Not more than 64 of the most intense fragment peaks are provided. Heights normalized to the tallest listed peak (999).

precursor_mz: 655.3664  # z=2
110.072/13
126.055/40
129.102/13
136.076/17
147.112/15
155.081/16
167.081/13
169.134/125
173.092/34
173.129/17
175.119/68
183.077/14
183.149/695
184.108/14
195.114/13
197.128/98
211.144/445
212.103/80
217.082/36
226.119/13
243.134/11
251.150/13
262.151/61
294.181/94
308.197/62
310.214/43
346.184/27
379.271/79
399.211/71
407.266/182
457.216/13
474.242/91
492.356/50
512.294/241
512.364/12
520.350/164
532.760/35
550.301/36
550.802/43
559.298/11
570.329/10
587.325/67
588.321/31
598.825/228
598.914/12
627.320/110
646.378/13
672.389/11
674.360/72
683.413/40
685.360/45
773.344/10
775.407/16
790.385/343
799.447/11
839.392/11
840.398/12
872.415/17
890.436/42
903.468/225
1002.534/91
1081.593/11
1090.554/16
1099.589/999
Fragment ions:
y(1) +R: 175.119
y(2) +S: 262.151
y(3) +H: 399.211
y(4) +I: 512.294
y(5) +D: 627.320
y(6) +Y: 790.385
y(7) +L: 903.468
y(8) +V: 1002.534
y(9) +P: 1099.589
y(9)²⁺: 550.301
y(10)²⁺ +P: 598.825
b(2) +LP: 211.144
b(3) +P: 308.197
b(4) +V: 407.266
b(5) +L: 520.350
b(6) +Y: 683.413
a(2): 183.149
a(4): 379.271
a(5): 492.356
int(PV-CO): 169.134
int(PP): 195.114
int(PV): 197.128
int(IH): 251.150
int(PPV): 294.181
int(PVL): 310.214
int(PPVLY): 570.329
int(PPVLYD): 685.360
Imm-H: 110.072
Imm-Y: 136.076
y(9)²⁺ M+1: 550.802
Peptide candidates:
#1 LPPVLYDIHSR - 0.99
Mods: none
Chemical formula: C61H96N16O16
Calculated monoisotopic mass: 1308.7190 Da
Precursor mass error: -0.6 ppm
Explained intensity: 85%
Backbone bonds with an ion: 10 of 10
From protein: DDB1- and CUL4-associated factor 5 (DCAF5, Q96JK2)
Protein's organism: Homo sapiens
Neutral mass: 1308.718 Da
Order taken from the database: none

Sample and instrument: The sample was taken from Homo sapiens. The proteins underwent trypsin digestion. Precursor fragmentation: HCD.